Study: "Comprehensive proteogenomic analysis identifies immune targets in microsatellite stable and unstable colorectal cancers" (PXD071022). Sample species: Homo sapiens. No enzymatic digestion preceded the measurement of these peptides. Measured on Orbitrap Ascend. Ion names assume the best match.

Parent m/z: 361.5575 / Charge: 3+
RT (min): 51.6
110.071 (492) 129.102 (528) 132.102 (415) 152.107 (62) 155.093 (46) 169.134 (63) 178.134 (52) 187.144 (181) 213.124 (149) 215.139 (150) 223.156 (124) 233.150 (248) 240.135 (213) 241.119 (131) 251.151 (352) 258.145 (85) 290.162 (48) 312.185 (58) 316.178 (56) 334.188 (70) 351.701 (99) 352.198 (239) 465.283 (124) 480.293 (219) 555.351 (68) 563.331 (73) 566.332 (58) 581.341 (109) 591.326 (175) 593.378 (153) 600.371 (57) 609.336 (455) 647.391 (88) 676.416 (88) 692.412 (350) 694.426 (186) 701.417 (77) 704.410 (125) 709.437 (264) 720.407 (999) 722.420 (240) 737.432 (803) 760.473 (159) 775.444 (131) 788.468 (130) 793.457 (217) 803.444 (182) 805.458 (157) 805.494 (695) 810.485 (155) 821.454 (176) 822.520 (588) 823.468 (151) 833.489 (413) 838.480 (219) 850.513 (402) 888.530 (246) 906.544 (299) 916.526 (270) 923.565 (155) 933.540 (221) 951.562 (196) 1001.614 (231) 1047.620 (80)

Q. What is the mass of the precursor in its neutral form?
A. It comes to 1081.651 Da, via (m/z − 1.00728) × 3.

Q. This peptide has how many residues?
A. Its length is 9 residues.

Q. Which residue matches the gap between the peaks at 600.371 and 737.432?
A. Difference 137.061, in line with histidine (H) (residue mass 137.059).

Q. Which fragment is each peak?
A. 132.102 [y1], 233.150 [y2], 258.145 [b2], 600.371 [b5], 737.432 [b6], 850.513 [b7], 951.562 [b8], 215.139 [y2-H2O], 465.283 [y4-H2O], 240.135 [b2-H2O], 241.119 [b2-NH3], 720.407 [b6-NH3], 833.489 [b7-NH3], 709.437 [a6], 822.520 [a7], 923.565 [a8], 334.188 [internal-TIH-H2O], 352.198 [internal-TIH], 480.293 [internal-KTIH], 110.071 [immonium H]

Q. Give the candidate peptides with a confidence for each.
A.
- KEKTIHLTL [very high]

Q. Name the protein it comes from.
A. Ubiquitin D (UBD, O15205), residues 70 to 78.

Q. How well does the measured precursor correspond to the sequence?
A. The mass error is +1.0 ppm, as the calculated m/z is 361.5571.